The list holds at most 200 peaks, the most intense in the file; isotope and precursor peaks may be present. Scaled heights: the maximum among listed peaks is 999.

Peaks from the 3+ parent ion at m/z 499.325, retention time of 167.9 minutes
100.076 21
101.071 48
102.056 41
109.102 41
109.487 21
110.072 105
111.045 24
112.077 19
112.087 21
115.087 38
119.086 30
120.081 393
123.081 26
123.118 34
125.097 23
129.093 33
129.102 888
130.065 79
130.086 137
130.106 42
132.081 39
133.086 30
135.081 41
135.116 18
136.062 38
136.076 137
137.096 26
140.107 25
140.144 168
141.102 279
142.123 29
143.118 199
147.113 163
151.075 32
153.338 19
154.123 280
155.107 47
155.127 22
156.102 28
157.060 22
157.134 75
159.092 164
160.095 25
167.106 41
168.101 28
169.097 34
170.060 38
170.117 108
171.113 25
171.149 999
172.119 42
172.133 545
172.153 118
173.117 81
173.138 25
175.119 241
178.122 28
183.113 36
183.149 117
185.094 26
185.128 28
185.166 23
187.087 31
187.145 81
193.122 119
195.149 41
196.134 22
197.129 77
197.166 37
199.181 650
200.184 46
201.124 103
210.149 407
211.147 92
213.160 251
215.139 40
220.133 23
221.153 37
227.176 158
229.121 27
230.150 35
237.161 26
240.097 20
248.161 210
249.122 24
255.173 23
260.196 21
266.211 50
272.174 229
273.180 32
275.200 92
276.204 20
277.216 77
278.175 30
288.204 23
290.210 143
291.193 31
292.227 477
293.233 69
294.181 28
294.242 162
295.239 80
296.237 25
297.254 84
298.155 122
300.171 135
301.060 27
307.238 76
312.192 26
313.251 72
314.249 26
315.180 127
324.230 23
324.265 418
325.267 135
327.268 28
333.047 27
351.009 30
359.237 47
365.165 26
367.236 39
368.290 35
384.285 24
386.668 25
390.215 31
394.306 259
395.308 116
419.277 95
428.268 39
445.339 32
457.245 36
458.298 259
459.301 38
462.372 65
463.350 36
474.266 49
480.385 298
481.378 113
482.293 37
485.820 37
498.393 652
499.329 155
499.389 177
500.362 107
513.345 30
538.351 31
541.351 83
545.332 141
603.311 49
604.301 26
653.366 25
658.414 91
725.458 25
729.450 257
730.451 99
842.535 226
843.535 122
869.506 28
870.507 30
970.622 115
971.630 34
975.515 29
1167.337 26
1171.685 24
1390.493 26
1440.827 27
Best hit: LIIWKIALSPITK, probability 99%
PTMs: none
Chemical formula: C74H126N16O16
Theoretical neutral mass: 1494.9538 Da
Share of listed intensity explained: 26%
Cleavages seen: 9 of 12
From protein: Nuclear pore complex protein Nup133 (NUP133, Q8WUM0)
Position in protein: 123-135
Protein's organism: Homo sapiens
Precursor neutral mass: 1494.953 Da
Fragment ions: 129.102 y1-H2O, 199.181 a2, 458.298 y4, 729.450 y7, 842.535 y8, 248.161 y2, 159.092 imm(W), 147.113 y1, 227.176 b2, 499.329 p^3+, 545.332 y5, 130.086 y1-NH3, 843.535 y8 isotope, 970.622 y9, 730.451 y7 isotope, 658.414 y6, 541.351 IIWK internal, 200.184 a2 isotope, 172.119 y3-H2O^2+, 130.106 y1-H2O isotope, 428.268 IWK internal, 459.301 y4 isotope, 485.820 y9^2+, 230.150 y2-H2O, 971.630 y9 isotope, 294.181 PIT-H2O internal, 312.192 PIT internal, 160.095 imm(W) isotope

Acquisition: Source species: Homo sapiens. Sample details: material: peripheral blood mononuclear cells; treatment: untreated control; extract: nuclear proteins; method: Q Exactive LC-MS/MS. Cleaved with trypsin. Fragmentation by HCD.